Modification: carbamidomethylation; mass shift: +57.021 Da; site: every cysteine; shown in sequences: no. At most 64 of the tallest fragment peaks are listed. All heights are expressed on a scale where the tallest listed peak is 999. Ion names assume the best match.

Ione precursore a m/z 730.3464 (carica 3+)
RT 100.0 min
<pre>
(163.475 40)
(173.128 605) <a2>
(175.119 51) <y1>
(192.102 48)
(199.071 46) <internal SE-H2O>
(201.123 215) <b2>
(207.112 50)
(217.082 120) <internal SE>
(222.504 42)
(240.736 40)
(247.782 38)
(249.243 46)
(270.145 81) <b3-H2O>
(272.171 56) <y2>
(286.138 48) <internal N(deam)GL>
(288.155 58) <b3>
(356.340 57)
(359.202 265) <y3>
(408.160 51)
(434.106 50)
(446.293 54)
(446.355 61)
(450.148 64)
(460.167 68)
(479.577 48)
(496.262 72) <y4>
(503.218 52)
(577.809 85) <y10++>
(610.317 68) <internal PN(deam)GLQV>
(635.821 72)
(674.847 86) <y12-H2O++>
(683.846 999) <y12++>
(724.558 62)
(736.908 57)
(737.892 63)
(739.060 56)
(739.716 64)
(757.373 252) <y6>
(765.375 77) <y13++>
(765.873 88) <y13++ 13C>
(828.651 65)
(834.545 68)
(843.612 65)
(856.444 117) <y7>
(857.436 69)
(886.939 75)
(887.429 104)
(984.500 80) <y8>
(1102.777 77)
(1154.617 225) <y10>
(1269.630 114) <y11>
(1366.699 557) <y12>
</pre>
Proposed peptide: SLSEGDAYPN(deam)GLQVNFHSPR, firm
Molecular formula: C95H141N27O33
Calculated monoisotopic mass: 2188.0185 Da
Error: -0.5 ppm
Share of listed intensity explained: 72%
From protein: Endothelin-converting enzyme 1 (ECE1, P42892)
Species: Homo sapiens
Observed mass: 2188.017 Da
Order not shown by the fragments: S1-L2, E4-A7, G11-L12, N15-F16

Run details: Species of origin: Homo sapiens. Sample conditions: strain: OVCAR5; material: exosomes from cell culture; health: epithelial ovarian cancer; method: Q Exactive LC-MS/MS. Fragmentation was carried out by HCD.